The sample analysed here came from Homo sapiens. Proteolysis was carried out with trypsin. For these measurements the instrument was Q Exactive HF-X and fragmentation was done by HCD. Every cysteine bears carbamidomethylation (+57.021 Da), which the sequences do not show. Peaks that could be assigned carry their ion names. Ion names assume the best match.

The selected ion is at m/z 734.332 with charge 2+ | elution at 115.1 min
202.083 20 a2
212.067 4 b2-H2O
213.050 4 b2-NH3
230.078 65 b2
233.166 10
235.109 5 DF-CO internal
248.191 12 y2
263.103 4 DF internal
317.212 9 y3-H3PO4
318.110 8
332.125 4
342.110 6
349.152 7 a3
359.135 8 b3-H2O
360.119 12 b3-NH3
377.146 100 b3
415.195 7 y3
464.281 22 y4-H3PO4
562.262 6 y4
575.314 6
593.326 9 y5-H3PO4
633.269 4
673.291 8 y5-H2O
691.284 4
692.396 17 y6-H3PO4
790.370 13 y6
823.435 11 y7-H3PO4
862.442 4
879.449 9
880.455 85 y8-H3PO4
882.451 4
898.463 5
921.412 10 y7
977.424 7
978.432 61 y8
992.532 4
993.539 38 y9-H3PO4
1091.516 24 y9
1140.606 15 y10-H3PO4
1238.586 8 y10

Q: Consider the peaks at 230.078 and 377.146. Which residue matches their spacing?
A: The gap is 147.068, which matches phenylalanine (F), residue mass 147.068.

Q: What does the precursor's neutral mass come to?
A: Neutral mass: 1466.649 Da; formula: (m/z − 1.00728) × 2.

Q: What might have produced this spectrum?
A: NDFLGMVEFS(ph)PK(+4) (confident, 99%)